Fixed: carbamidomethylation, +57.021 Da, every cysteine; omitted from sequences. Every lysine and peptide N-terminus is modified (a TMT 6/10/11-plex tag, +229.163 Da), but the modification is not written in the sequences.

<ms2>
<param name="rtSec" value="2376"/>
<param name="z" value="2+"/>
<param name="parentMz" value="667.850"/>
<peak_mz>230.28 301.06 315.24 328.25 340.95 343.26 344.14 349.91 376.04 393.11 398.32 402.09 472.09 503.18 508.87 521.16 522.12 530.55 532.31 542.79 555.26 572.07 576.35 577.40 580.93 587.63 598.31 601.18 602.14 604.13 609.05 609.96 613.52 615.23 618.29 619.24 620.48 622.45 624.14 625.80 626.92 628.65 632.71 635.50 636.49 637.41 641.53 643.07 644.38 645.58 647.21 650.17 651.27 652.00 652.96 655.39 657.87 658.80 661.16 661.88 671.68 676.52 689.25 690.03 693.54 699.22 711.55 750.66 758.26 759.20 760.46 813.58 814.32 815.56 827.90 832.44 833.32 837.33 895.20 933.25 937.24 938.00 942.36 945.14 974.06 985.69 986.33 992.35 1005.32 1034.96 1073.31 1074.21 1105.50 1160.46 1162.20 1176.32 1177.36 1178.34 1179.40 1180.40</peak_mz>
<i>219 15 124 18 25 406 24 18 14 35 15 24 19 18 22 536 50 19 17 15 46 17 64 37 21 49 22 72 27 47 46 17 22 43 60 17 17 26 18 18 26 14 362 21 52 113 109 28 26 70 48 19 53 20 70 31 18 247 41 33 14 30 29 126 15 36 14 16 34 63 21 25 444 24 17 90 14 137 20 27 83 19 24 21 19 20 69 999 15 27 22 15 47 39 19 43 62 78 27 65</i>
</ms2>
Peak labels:
521.16,y4+
895.20,y8+
992.35,y9+
343.26,b1+
598.31,b4+
699.22,b5+
814.32,b6+
1160.46,b9+
618.29,y5-H2O+
315.24,a1+
658.80,parent-H2O++
522.12,y4+ iso1
Rank 1: LPSATDMQSR
Estimated probability: 0.98
Modified residues: only the fixed ones
Explained intensity: 45%
Bonds covered: 6 of 9
Observed mass: 1333.685 Da
Residues the ladder does not order: S3-A4, M7-S9

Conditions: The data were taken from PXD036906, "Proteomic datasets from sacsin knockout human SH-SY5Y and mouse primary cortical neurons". The sample is from Mus musculus. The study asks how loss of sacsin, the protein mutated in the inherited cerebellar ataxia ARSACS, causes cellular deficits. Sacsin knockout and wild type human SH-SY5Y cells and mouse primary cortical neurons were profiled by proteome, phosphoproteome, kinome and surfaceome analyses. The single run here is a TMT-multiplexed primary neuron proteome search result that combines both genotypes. Digest: trypsin. Fragmentation mode: CID. Expect fragment mass errors of up to 0.5 m/z.